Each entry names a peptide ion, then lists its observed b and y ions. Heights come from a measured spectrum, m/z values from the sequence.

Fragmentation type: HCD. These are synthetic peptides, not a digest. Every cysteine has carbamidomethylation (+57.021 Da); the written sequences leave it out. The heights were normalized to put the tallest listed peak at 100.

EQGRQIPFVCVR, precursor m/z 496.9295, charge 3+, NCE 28
175.119 3 y1
258.108 2 b2
267.147 2 y4^2
274.187 2 y2
300.148 4 b5^2
356.690 3 b6^2
389.207 42 y6^2
405.217 1 b7^2
434.218 15 y3
471.231 3 b4
533.286 29 y4
599.290 16 b5
616.340 23 y10^2
680.355 33 y5
712.374 21 b6
777.408 100 y6
956.495 3 b8

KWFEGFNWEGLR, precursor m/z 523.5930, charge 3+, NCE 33
144.605 1 y2^2
158.094 6 b2^2
173.116 1 y3^2
175.119 28 y1
237.637 1 y4^2
288.203 5 y2
296.150 1 b4^2
315.182 6 b2
324.661 1 b5^2
330.677 5 y5^2
345.224 100 y3
387.698 1 y6^2
461.233 1 y7^2
462.250 6 b3
474.267 55 y4
548.256 1 b8^2
591.293 4 b4
648.314 12 b5
660.346 23 y5
774.389 9 y6
795.382 7 b6
909.425 7 b7
921.458 1 y7
978.479 1 y8
1095.505 1 b8

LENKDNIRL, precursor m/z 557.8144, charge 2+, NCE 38
132.102 2 y1
243.134 29 b2
288.203 15 y2
357.177 3 b3
379.730 15 y6^2
401.287 12 y3
436.751 17 y7^2
492.267 27 b8^2
501.272 16 y8^2
515.330 63 y4
600.299 2 b5
630.357 100 y5
714.342 1 b6
758.452 39 y6
827.426 1 b7
872.495 78 y7
983.527 5 b8
1001.537 24 y8

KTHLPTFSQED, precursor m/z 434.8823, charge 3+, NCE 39
134.045 100 y1
230.150 3 b2
263.087 2 y2
289.176 3 b5^2
339.700 11 b6^2
367.209 14 b3
413.235 11 b7^2
456.751 8 b8^2
480.293 29 b4
537.249 2 y9^2
678.393 8 b6
825.462 4 b7
912.494 2 b8

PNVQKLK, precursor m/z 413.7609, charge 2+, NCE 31
147.113 89 y1
212.103 92 b2
260.197 20 y2
311.171 26 b3
388.292 23 y3
439.230 13 b4
516.350 22 y4
567.325 13 b5
615.419 63 y5
680.409 10 b6
729.462 100 y6

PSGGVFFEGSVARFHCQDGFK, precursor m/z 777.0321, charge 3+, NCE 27
147.113 22 y1
185.092 14 b2
299.135 26 b4
351.203 23 y3
398.203 36 b5
545.272 9 b6
726.346 12 y12^2
754.857 19 y13^2
819.378 18 y14^2
892.912 24 y15^2
932.433 11 b17^2
966.446 100 y16^2
1015.981 12 y17^2
1044.491 14 y18^2
1073.002 58 y19^2
1116.518 73 y20^2

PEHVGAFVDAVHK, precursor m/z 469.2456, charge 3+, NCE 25
147.113 9 y1
227.103 9 b2
227.642 4 y4^2
232.119 2 b4^2
260.629 13 b5^2
284.172 18 y2
285.156 9 y5^2
296.148 21 b6^2
334.690 23 y6^2
364.162 12 b3
369.682 40 b7^2
383.240 6 y3
408.224 18 y7^2
419.216 11 b8^2
443.743 3 y8^2
454.277 21 y4
472.253 6 y9^2
476.730 19 b9^2
512.248 5 b10^2
520.251 7 b5
521.788 6 y10^2
569.304 100 y5
590.317 27 y11^2
591.289 43 b6
630.312 5 b12^2
654.838 8 y12^2
668.373 38 y6
738.357 58 b7
815.441 9 y7
837.425 3 b8
886.478 2 y8
943.500 5 y9
952.452 3 b9
1023.489 2 b10
1042.568 1 y10
1122.558 2 b11

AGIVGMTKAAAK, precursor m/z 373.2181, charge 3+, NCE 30
129.066 23 b2
147.113 89 y1
218.150 78 y2
242.150 13 b3
289.187 9 y3
295.187 16 y6^2
360.224 29 y4
360.707 19 y7^2
389.218 73 y8^2
438.752 83 y9^2
488.319 18 y5
495.294 6 y10^2
523.805 13 y11^2
529.280 5 b6
589.367 52 y6
720.407 16 y7
758.423 7 b8
777.429 100 y8
829.460 4 b9
876.497 31 y9

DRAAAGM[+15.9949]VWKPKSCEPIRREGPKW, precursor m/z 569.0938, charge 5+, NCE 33
205.097 46 y1
243.127 2 b5^2
271.638 8 b6^2
272.135 6 b2
333.192 2 y2
343.172 8 b3
345.155 15 b7^2
380.221 7 y9^3
394.690 2 b8^2
414.210 27 b4
464.759 1 y7^2
485.247 18 b5
487.266 3 y4
487.729 2 b9^2
505.589 6 y12^3
525.590 2 b14^3
542.268 100 b6
548.288 7 y13^3
551.777 1 b10^2
580.638 47 y14^3
600.303 2 b11^2
623.337 29 y15^3
634.349 5 y10^2
664.351 3 b12^2
685.363 25 y16^3
689.304 23 b7
714.364 8 y11^2
718.386 21 y17^3
757.880 25 y12^2
767.398 6 y18^3
786.405 7 y19^3
788.372 10 b8
810.084 2 y20^3
821.928 9 y13^2
870.454 71 y14^2
974.451 2 b9
1027.541 3 y16^2

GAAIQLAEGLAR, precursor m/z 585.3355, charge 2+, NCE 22
129.066 2 b2
175.119 5 y1
200.103 32 b3
246.156 16 y2
313.187 45 b4
359.240 4 y3
416.262 27 y4
429.246 15 y8^2
441.246 23 b5
485.788 27 y9^2
521.306 12 y10^2
545.304 32 y5
554.330 30 b6
556.825 1 y11^2
616.341 76 y6
625.367 12 b7
729.425 70 y7
754.409 11 b8
811.431 2 b9
857.484 100 y8
924.515 6 b10
970.568 9 y9
995.552 3 b11
1041.605 2 y10

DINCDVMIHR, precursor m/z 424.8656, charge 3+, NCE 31
156.593 1 y2^2
175.119 31 y1
213.135 1 y3^2
229.118 10 b2
278.655 3 y4^2
312.178 33 y2
328.189 4 y5^2
343.161 2 b3
385.703 2 y6^2
425.262 100 y3
465.718 12 y7^2
503.192 1 b4
522.739 10 y8^2
556.302 53 y4
655.371 27 y5
770.398 40 y6
930.428 4 y7